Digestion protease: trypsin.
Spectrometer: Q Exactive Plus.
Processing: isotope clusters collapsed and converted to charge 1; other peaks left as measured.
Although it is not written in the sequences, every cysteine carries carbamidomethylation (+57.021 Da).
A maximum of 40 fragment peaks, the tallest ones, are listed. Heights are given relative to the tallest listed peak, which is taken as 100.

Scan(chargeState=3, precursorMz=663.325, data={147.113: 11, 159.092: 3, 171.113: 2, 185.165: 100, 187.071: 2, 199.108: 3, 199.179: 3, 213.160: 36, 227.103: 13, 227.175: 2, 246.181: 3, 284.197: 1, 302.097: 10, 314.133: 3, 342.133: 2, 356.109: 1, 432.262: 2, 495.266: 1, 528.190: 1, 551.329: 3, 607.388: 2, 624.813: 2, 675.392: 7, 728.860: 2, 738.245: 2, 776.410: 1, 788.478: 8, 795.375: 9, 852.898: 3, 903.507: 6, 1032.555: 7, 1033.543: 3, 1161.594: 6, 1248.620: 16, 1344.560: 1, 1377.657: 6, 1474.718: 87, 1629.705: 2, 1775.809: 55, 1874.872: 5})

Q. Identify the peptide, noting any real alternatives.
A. IVADDPESEEDISRWVK
Est. probability: 0.99
Next best: none in contention

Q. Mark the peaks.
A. {"185.165": "a2", "1474.718": "y12", "1775.809": "y15", "213.160": "b2", "1248.620": "y10", "227.103": "PE internal", "147.113": "y1", "302.097": "ADD internal", "795.375": "y13(2+)", "788.478": "y6", "1032.555": "y8", "675.392": "y5", "1161.594": "y9", "903.507": "y7", "1377.657": "y11", "1874.872": "y16", "246.181": "y2", "199.108": "PE-CO internal", "159.092": "imm(W)", "852.898": "y14(2+)", "314.133": "PES internal", "187.071": "AD internal", "432.262": "y3", "342.133": "DPE internal", "171.113": "VA internal", "624.813": "y10(2+)", "728.860": "y12-H2O(2+)", "284.197": "b3"}

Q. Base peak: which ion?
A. m/z: 185.165 | Ion: a2 | Description: the first 2 residues (IV), charge 1+, minus CO

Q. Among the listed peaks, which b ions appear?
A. b2 and b3.

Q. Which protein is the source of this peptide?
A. Putative SirA family protein (NVIE_008180, A0A060HIA9), residues 44 to 60.

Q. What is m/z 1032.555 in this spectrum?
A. Assignment for m/z 1032.555: y8, i.e. the last 8 residues (EDISRWVK), charge 1+.